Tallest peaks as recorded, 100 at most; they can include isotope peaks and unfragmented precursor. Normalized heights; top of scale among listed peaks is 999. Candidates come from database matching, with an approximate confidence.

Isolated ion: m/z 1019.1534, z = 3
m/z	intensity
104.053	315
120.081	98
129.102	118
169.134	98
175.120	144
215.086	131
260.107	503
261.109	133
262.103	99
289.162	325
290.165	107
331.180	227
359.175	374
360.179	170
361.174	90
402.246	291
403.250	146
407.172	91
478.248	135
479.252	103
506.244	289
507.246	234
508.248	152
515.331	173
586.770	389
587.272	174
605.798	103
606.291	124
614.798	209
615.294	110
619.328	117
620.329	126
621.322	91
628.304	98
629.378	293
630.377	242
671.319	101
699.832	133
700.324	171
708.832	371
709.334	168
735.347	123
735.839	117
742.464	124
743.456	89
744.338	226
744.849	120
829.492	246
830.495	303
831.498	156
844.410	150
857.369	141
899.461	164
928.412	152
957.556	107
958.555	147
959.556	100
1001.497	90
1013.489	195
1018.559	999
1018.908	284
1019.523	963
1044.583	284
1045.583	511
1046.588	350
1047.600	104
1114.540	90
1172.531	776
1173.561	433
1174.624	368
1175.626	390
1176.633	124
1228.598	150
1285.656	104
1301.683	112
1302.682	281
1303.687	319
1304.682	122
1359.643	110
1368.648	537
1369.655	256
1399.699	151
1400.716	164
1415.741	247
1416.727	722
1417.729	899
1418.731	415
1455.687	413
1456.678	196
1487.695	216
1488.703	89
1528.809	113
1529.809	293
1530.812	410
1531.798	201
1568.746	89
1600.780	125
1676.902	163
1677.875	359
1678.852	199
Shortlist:
- RIGEGDTGLNTGGMGAISPVPFASEEFMSK: confident
Modified residues: none; Formula: C131H207N35O45S2; Precursor error: -1.4 ppm; Intensity explained: 33%; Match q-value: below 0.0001; Taxon: Cellulophaga lytica; Neutral mass: 3054.438 Da; Order taken from the database: R1-D6, T7-L9, P19-V20, P21-F22, S24-K30
Ions assigned: 104.053 (M immonium), 120.081 (F immonium), 129.102 (y1-H2O), 260.107 (int. MGA), 261.109 (int. MGA isotope), 586.770 (y10 2+), 587.272 (y10 2+ isotope), 605.798 (b13-H2O 2+), 606.291 (b13-NH3 2+), 614.798 (b13 2+), 615.294 (b13 2+ isotope), 628.304 (b6), 671.319 (b14-H2O 2+), 699.832 (b15-H2O 2+), 700.324 (b15-NH3 2+), 708.832 (b15 2+), 709.334 (b15 2+ isotope), 735.347 (b16-H2O 2+), 735.839 (b16-NH3 2+), 744.338 (b16 2+), 844.410 (b18 2+), 857.369 (y7), 899.461 (b9), 928.412 (y8), 1013.489 (b10), 1114.540 (b11), 1172.531 (y10), 1228.598 (b13), 1359.643 (b14), 1368.648 (y12), 1369.655 (y12 isotope), 1455.687 (y13), 1456.678 (y13 isotope), 1487.695 (b16), 1488.703 (b16 isotope), 1568.746 (y14), 1600.780 (b17)

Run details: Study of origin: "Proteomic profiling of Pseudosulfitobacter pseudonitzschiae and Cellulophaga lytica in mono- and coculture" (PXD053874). Species listed for the study: Cellulophaga lytica and Pseudosulfitobacter pseudonitzschiae. Recorded for this sample: material: cells from agar colonies; medium: RMAR agar (1.2% agar). Proteolytic enzyme: trypsin. Peptides were fragmented with HCD and the spectra were recorded on Orbitrap Exploris 480.